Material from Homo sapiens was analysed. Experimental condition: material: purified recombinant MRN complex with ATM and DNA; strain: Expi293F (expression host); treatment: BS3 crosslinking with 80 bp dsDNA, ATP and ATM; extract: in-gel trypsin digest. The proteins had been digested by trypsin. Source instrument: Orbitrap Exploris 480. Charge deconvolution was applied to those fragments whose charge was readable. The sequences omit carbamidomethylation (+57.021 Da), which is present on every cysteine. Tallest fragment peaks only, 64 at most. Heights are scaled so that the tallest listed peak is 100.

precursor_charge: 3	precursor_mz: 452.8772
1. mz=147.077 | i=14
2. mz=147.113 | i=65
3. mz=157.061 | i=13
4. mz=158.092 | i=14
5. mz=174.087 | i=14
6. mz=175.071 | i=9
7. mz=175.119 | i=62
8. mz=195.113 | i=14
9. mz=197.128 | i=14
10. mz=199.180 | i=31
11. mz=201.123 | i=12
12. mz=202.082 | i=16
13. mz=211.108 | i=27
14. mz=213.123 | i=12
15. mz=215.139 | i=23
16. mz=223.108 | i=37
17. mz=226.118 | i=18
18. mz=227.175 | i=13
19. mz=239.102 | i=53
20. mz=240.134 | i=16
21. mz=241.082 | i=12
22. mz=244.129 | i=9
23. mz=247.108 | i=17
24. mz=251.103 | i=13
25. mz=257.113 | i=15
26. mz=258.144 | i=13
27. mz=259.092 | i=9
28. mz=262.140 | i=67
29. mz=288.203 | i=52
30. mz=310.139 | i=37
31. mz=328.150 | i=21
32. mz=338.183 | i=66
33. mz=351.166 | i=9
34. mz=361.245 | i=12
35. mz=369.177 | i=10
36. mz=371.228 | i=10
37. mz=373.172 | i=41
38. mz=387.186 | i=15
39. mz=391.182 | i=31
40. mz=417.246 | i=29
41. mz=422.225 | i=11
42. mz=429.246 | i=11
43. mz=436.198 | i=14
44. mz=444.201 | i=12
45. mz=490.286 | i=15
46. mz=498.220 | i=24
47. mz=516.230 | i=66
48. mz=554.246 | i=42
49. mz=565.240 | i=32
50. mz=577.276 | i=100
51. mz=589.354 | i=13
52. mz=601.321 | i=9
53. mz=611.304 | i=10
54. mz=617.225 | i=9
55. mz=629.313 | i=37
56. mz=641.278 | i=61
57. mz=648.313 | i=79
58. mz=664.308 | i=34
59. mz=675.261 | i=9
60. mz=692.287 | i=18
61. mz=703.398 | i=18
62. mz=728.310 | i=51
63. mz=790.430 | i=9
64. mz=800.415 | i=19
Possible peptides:
  KEEQ(deam)LSSYEDK - 99%
Modified residues: deamidation on Q4
Chemical formula: C57H89N13O25
Precursor mass error: +0.4 ppm
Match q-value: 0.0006
From protein: DNA repair protein RAD50 (RAD50, Q92878)
Species: Homo sapiens
Order not fixed by the main ion series: K1-E2
Fragment matches: 262.140 = y2 | 516.230 = b4 | 147.113 = y1 | 641.278 = y5 | 728.310 = y6 | 554.246 = y4 | 373.172 = y3-18 | 629.313 = b5 | 391.182 = y3 | 498.220 = b4-18 | 240.134 = b2-18 | 387.186 = b3 | 258.144 = b2 | 369.177 = b3-18 | 611.304 = b5-18 | 601.321 = a5 | 244.129 = y2-18